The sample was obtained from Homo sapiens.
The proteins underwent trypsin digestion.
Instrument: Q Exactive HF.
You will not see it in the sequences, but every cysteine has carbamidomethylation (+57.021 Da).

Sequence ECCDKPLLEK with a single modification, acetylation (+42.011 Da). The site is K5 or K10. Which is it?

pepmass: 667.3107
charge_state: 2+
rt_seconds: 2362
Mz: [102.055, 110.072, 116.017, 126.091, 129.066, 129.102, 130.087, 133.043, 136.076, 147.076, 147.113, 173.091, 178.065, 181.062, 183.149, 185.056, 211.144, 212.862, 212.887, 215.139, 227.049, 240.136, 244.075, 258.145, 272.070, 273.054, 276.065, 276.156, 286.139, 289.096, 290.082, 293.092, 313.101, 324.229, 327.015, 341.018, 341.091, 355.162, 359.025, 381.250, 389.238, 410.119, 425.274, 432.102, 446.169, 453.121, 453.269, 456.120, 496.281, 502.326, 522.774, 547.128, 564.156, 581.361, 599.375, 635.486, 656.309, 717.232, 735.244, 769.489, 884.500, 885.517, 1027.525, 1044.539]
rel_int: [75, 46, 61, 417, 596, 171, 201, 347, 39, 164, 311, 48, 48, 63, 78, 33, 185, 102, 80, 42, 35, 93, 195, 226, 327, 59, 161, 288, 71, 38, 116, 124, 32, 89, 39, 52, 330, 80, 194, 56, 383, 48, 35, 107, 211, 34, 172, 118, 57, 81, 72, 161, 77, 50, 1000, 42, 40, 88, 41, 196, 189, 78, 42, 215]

The modified site is K5, giving ECCDK[Acetyl]PLLEK. Compatible with y1 at 147.113, y3 at 389.238 and y5 at 599.375: K5. Not compatible: K10.

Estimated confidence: firm
Ion assignments:
y5: 599.375
imm. K(ac)-NH3: 126.091
y3: 389.238
imm. C(cam): 133.043
b2-H2O: 272.070
y1: 147.113
y2: 276.156
y2-H2O: 258.145
y8: 1044.539
int(CDK[Acetyl]): 446.169
y1-NH3: 130.087
y6: 769.489
y7: 884.500
int(PL): 211.144
int(PLLE): 453.269
y1-H2O: 129.102
int(CD): 276.065
b4-H2O: 547.128
b2: 290.082
b3-H2O: 432.102
int(PLL): 324.229
b5-H2O: 717.232
y4: 502.326
int(PL-CO): 183.149
a1: 102.055
y8++: 522.774
int(DK[Acetyl]): 286.139
int(K[Acetyl]PL): 381.250
y5-H2O: 581.361
y8-NH3: 1027.525
b5: 735.244